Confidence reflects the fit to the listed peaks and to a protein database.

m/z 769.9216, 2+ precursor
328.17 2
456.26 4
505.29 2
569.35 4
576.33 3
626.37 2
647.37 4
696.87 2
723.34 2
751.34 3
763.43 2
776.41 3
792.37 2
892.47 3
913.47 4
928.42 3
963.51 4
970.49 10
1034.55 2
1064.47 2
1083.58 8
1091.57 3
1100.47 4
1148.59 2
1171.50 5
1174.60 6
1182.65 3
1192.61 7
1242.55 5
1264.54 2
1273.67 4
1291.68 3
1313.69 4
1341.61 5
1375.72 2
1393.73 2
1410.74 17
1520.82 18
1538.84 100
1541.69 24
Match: KPMVLGHEAAGTVTK [confident]
Modifications: none | Formula: C67H115N19O20S | Monoisotopic mass: 1537.8286 Da | Error: -0.0 ppm | Explained intensity: 72% | Protein: Sorbitol dehydrogenase (Sord, Q64442) | Residues: 64-78 | Organism: Mus musculus | Observed mass: 1537.829 Da | Order not shown by the fragments: none
Peak identities: 328.17 PMV internal; 456.26 b4; 505.29 y5; 569.35 b5; 576.33 y6; 626.37 b6; 647.37 y7; 696.87 b14++; 763.43 b7; 776.41 y8; 892.47 b8; 913.47 y9; 963.51 b9; 970.49 y10; 1034.55 b10; 1083.58 y11; 1091.57 b11; 1174.60 b12-H2O; 1182.65 y12; 1192.61 b12; 1273.67 b13-H2O; 1291.68 b13; 1313.69 y13; 1410.74 y14; 1538.84 parent

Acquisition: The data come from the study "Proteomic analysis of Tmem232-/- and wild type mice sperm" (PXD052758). This one is from Mus musculus. Enzyme used for proteolysis: trypsin. Tandem mass spectra were obtained on timsTOF Pro. Fragment peaks have been charge-reduced to 1+ wherever their charge could be determined.